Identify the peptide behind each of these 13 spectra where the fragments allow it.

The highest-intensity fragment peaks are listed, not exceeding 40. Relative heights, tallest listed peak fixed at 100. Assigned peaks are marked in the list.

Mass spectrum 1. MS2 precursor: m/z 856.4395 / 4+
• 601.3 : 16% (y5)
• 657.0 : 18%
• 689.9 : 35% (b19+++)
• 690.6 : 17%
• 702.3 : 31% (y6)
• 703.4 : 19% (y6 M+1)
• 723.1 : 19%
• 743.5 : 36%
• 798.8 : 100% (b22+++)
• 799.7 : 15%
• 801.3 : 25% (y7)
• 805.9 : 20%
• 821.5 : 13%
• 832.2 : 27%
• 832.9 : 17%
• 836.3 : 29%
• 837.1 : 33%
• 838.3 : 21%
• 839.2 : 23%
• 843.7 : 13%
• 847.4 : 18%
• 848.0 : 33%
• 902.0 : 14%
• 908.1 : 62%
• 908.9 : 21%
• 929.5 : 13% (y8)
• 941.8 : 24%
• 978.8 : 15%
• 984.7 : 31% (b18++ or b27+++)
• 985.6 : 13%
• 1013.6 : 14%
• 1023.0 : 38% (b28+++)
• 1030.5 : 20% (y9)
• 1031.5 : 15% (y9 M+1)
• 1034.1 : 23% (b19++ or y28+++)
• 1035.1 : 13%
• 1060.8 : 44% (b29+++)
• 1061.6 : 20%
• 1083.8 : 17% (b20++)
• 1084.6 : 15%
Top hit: SVHC[+57.0215]VTSEPNRPPPLPAQVVNLTQVTENNPK (high)
Mass error: -3.6 ppm
Measured neutral mass: 3421.729 Da
Stretches of unproven order: S1-V19, N21-L22, E27-N28, P30-K31

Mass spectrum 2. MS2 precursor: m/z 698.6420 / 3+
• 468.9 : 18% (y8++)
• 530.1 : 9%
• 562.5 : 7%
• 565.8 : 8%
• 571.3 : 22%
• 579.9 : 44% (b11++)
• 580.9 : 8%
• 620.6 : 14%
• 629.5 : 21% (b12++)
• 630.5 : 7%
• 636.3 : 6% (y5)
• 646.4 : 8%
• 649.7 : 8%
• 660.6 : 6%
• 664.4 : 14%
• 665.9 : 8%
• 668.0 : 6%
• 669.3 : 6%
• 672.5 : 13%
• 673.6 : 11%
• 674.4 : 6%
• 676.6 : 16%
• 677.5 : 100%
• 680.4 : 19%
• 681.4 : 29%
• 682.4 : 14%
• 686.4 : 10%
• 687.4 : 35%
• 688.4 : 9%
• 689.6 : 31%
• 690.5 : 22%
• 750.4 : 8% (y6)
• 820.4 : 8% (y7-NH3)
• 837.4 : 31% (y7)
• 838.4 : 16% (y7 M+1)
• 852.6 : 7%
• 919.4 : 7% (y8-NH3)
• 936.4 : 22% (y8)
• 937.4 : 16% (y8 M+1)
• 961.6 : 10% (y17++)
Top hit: ATDDNKGNENVVSNEM[+15.9949]ANR (high)
Mass error: -1.8 ppm
Protein match: CYRIA/CYRIB Rac1 binding domain-containing protein (A0A8W8L7E3)
Location: 239-257
Measured neutral mass: 2092.904 Da
Stretches of unproven order: A1-T2, D3-V11, E15-R19

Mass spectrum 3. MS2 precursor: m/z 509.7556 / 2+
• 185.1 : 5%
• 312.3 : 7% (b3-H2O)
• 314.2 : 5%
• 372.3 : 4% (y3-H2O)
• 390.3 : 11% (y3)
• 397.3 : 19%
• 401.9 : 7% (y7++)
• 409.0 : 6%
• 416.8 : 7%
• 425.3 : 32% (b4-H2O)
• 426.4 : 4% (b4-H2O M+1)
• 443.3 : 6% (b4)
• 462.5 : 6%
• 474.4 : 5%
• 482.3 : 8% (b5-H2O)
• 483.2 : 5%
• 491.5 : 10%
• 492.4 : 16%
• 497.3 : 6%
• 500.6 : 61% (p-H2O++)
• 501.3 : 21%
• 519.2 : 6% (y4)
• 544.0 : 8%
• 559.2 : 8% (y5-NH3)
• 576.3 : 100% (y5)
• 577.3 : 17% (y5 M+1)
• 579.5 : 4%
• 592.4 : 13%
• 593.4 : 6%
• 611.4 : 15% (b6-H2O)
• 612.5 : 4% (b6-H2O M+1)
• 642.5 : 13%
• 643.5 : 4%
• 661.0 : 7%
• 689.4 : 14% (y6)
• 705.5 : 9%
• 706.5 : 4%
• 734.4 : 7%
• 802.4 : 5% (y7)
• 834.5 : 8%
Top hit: ESLLGEENK (very high)
Mass error: -1.2 ppm
Measured neutral mass: 1017.497 Da
Stretches of unproven order: E1-S2, E7-K9

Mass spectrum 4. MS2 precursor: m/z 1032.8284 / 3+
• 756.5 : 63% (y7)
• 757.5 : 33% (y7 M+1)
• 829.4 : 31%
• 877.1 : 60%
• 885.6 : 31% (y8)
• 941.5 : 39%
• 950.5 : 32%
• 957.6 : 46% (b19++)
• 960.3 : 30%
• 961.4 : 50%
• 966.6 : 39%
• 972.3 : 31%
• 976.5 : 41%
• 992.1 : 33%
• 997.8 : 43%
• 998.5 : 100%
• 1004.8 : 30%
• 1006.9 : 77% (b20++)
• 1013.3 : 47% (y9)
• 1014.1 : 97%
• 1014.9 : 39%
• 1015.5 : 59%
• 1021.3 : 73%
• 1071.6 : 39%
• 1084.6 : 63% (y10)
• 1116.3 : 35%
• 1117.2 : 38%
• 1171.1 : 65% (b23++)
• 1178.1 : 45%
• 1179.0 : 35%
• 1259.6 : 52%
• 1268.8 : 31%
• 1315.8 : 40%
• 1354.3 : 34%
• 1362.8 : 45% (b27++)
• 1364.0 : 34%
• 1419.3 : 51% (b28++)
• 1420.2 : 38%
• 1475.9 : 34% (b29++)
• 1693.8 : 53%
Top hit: SFMGPVM[+15.9949]VGSSQGGMSIEDVAQENPTAILK (very low) / SFM[+15.9949]GPVMVGSSQGGMSIEDVAQENPTAILK (very low) / SFMGPVMVGSSQGGM[+15.9949]SIEDVAQENPTAILK (very low)
Measured neutral mass: 3095.463 Da

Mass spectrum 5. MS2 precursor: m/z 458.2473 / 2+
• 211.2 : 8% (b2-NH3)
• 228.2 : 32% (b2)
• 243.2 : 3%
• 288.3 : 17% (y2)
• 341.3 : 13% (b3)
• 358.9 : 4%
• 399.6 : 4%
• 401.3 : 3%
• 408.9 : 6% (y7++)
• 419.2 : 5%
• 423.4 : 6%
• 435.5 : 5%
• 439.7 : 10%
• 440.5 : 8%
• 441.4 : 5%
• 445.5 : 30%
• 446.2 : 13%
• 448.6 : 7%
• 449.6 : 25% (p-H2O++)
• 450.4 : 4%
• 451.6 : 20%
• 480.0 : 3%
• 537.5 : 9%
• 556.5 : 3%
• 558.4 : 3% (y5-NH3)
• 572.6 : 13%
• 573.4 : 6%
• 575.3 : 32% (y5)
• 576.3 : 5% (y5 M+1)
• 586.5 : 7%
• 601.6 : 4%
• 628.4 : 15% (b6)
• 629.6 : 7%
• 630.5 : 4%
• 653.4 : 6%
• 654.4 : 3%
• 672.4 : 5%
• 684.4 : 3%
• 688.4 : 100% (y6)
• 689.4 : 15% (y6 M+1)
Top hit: VQLGDDIR (very high)
Mass error: -2.3 ppm
Measured neutral mass: 914.480 Da
Stretches of unproven order: G4-D6, I7-R8

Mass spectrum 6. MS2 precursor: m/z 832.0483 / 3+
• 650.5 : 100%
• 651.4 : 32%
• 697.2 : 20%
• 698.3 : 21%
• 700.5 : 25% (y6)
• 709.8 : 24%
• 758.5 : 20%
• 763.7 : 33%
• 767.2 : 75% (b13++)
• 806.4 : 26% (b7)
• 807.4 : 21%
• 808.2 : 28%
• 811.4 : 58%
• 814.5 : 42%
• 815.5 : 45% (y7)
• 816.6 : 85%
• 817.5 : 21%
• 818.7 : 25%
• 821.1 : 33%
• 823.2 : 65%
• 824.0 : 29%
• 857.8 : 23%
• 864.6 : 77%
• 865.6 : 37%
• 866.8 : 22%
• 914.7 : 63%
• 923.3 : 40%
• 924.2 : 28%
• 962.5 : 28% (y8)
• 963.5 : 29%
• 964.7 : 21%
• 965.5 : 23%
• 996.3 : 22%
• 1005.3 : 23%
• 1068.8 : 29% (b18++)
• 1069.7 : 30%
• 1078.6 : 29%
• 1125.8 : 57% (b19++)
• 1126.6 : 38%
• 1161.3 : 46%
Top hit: SSMKQDEIYVM[+15.9949]GFFDNLNDPK (moderate) / SSM[+15.9949]KQDEIYVMGFFDNLNDPK (very low)
Measured neutral mass: 2493.123 Da

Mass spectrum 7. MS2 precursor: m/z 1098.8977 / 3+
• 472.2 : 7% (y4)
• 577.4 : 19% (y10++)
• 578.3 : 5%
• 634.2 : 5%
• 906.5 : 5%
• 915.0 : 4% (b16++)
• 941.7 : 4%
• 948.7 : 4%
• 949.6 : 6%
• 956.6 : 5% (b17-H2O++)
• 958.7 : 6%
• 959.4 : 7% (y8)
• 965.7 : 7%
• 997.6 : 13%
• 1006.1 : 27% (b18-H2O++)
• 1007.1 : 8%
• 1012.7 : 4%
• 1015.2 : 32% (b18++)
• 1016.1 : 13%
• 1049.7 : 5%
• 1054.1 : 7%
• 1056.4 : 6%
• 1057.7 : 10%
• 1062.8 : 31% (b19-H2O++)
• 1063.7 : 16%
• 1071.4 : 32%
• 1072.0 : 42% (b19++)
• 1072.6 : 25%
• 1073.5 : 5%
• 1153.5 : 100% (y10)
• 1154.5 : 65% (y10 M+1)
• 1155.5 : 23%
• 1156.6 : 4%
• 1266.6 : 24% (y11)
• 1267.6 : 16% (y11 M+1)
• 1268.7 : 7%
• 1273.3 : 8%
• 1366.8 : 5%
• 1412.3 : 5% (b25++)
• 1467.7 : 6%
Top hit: QRDDLLAGIDEFLDQVTVLPPGEWDPSIR (high)
Mass error: +4.4 ppm
Measured neutral mass: 3293.671 Da
Stretches of unproven order: Q1-V16, T17-V18, G22-D25, P26-R29

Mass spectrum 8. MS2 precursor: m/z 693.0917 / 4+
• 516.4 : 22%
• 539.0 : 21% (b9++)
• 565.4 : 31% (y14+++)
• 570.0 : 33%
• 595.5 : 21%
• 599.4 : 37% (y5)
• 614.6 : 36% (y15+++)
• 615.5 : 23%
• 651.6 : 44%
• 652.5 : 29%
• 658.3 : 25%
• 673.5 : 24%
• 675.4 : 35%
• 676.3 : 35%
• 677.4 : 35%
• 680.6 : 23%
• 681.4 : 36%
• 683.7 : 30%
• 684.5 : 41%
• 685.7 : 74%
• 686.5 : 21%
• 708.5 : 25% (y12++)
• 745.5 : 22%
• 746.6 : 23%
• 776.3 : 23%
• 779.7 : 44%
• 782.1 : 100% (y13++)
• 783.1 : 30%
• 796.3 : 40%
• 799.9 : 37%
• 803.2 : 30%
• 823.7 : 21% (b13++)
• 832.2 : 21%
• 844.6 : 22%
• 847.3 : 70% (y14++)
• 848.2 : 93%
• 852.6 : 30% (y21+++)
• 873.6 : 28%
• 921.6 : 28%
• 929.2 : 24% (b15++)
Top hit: TLKDVEENFMM[+15.9949]EYPLKDAPVQQK (moderate) / TLKDVEENFM[+15.9949]MEYPLKDAPVQQK (very low)
Measured neutral mass: 2768.338 Da

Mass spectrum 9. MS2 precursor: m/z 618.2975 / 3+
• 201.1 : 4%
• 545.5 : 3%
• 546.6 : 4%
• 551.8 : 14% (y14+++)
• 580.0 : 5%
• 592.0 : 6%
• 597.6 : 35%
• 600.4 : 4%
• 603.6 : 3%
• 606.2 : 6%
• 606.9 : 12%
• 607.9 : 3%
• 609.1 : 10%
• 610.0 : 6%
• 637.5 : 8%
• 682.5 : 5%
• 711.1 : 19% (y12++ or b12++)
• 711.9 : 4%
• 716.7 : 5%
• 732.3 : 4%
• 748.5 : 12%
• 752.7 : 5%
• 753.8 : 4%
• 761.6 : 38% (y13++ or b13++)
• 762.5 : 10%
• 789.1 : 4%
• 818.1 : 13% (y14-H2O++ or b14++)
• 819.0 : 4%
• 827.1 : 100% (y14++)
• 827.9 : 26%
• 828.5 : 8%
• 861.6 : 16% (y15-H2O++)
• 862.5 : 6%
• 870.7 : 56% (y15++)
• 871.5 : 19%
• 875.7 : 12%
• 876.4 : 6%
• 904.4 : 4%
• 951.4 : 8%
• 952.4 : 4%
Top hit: ISMTFDTAYDKFTNAK (high)
Mass error: -0.3 ppm
Measured neutral mass: 1851.871 Da
Stretches of unproven order: M3-K16

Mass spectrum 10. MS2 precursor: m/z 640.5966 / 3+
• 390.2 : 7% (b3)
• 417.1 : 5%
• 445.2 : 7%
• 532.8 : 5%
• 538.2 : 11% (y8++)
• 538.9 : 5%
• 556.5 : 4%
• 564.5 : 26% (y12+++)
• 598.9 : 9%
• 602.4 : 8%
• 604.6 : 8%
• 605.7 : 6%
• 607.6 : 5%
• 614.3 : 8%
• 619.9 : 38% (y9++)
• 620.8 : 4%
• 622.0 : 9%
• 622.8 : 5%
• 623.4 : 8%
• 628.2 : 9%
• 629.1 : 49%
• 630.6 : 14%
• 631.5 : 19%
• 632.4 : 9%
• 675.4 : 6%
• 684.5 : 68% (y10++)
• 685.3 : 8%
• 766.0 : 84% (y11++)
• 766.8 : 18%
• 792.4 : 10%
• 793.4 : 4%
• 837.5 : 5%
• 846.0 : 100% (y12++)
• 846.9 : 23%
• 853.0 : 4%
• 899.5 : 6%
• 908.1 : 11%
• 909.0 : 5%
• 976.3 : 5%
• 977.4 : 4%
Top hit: DNC[+57.0215]YEYTDREYTYK (high)
Mass error: +0.0 ppm
Measured neutral mass: 1918.768 Da
Stretches of unproven order: D1-N2, T7-K14

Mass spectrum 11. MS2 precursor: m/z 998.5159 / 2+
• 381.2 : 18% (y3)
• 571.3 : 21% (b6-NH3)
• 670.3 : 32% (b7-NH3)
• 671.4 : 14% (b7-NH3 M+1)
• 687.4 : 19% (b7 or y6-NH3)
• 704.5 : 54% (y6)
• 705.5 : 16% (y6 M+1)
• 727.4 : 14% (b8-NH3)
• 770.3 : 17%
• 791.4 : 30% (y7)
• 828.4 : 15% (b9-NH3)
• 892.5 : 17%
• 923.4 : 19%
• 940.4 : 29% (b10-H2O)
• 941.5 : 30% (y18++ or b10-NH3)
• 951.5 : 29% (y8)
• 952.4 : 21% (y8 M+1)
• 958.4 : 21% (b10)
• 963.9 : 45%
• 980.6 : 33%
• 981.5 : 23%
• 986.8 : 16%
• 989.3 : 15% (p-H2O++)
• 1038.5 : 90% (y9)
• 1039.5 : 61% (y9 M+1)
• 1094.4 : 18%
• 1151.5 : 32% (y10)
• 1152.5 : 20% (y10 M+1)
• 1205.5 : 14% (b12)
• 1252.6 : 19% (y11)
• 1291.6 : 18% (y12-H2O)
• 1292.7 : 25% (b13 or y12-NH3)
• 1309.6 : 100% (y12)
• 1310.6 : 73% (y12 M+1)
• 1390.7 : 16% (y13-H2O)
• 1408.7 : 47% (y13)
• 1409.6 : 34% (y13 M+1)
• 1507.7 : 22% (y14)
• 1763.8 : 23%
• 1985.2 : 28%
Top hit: NVGSMVVGTLSC[+57.0215]SPLLFSK (very high)
Mass error: +0.2 ppm
Measured neutral mass: 1995.017 Da
Stretches of unproven order: N1-M5, P14-L16, F17-K19

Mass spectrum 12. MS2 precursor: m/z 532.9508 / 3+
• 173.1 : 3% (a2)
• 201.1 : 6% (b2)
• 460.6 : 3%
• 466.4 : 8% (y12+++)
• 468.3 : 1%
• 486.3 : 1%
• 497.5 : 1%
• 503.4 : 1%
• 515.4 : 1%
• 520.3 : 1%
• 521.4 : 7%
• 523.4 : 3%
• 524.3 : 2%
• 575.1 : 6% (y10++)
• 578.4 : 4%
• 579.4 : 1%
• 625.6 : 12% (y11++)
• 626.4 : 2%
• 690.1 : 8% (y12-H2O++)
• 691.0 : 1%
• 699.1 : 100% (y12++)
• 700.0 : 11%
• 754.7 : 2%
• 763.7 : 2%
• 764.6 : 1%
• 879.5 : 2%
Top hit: AEFTANQEHLPVLK (high)
Mass error: -0.1 ppm
Measured neutral mass: 1595.831 Da
Stretches of unproven order: A1-E2, A5-K14

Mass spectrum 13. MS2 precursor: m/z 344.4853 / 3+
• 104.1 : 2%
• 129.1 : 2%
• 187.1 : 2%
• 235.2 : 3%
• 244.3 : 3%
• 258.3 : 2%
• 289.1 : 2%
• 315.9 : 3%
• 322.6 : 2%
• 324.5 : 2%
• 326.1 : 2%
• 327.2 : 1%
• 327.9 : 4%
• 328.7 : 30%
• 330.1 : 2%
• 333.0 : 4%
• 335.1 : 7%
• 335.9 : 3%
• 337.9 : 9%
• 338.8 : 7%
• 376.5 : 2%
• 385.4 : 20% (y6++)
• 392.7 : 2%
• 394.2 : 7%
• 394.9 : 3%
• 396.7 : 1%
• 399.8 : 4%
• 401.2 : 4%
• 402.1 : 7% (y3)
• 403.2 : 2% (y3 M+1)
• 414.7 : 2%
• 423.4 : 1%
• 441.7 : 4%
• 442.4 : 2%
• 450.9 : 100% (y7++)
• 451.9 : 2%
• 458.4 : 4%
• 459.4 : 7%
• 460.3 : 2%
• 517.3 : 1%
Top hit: MMDHDINR (very high)
Mass error: +1.6 ppm
Measured neutral mass: 1030.434 Da
Stretches of unproven order: D3-D5, I6-R8

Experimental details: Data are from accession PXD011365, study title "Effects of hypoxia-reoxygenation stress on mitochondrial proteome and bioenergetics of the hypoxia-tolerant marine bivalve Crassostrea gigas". The sample derives from Magallana gigas. The digest was prepared with trypsin. The fragment scans are low resolution (about ±0.5 m/z).